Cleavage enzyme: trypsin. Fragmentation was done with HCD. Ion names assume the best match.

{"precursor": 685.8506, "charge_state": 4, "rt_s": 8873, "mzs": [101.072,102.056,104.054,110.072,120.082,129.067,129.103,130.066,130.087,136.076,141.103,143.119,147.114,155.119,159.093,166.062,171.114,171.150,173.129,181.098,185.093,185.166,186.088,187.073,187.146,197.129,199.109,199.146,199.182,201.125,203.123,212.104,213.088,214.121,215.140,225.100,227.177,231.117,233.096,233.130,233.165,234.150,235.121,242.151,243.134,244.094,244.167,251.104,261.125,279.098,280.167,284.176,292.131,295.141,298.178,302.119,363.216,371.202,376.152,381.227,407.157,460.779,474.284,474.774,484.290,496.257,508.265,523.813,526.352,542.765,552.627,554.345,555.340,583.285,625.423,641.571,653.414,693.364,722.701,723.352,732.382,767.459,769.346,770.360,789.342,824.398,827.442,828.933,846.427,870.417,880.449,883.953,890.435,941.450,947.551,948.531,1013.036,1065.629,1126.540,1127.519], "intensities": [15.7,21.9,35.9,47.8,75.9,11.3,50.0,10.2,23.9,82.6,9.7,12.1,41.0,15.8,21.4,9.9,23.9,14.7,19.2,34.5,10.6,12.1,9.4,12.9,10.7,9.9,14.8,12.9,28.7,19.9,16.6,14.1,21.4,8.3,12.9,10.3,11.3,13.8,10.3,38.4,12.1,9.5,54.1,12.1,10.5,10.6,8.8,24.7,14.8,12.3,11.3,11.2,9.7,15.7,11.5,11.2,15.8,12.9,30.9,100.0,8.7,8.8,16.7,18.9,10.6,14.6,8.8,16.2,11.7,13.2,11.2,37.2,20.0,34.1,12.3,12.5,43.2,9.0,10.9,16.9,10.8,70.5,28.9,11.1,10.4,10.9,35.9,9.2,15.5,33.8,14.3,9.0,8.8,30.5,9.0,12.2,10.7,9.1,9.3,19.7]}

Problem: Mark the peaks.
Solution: 147.114 y1 +K, 284.176 y2 +H, 381.227 y3 +P, 496.257 y4 +D, 583.285 y5 +S, 870.417 y7 +TW, 941.450 y8 +A, 1127.519 y10 +GQ[Deamidated], 789.342 y14^2, 824.398 y23^3, 554.345 b5, 653.414 b6 +V, 767.459 b7 +N, 129.103 y1-H2O, 130.087 y1-NH3, 363.216 y3-H2O, 947.551 b9-H2O, 948.531 b9-NH3, 474.284 b9-H2O^2, 474.774 b9-NH3^2, 523.813 b10-H2O^2, 827.442 b16-NH3^2, 526.352 a5, 280.167 PTV-H2O internal, 298.178 PTV internal, 104.054 M immonium, 110.072 H immonium, 159.093 W immonium

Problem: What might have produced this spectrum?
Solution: IRVNAVNPTVVMTSMGQ[Deamidated]ATWSDPHK
Assignment confidence: 95%

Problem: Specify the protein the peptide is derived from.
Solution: L-xylulose reductase (DCXR, Q7Z4W1), residues 172 to 196.